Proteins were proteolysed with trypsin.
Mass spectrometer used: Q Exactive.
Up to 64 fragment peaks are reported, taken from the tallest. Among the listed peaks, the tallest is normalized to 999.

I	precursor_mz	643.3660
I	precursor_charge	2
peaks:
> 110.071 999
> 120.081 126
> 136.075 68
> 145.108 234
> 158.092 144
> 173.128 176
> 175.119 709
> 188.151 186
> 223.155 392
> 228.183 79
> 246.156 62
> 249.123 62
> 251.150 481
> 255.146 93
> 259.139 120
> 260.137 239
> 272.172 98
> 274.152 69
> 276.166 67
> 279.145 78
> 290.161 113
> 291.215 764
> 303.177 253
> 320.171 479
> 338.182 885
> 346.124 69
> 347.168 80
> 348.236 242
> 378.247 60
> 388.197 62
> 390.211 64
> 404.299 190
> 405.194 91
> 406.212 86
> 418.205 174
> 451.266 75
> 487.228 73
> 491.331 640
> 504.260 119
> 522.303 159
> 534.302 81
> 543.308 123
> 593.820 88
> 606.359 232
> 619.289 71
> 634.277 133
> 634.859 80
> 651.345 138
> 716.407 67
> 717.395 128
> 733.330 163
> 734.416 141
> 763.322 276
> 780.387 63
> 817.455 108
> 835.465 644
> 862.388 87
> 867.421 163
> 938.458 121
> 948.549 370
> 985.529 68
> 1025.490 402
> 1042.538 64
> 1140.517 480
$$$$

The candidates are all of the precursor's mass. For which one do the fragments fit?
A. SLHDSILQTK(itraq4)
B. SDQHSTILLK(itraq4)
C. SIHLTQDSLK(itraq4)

C, i.e. SIHLTQDSLK(itraq4).

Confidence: 99%
Fragment matches: 110.071 is immonium H | 145.108 is intact tag | 173.128 is a2+ | 223.155 is internal-IH-CO | 251.150 is internal-IH | 291.215 is y1+ | 320.171 is b3-H2O+ | 338.182 is b3+ | 404.299 is y2+ | 451.266 is b4+ | 491.331 is y3+ | 534.302 is b5-H2O+ | 543.308 is y8++ | 606.359 is y4+ | 716.407 is y5-H2O+ | 717.395 is y5-NH3+ | 734.416 is y5+ | 817.455 is y6-H2O+ | 835.465 is y6+ | 948.549 is y7+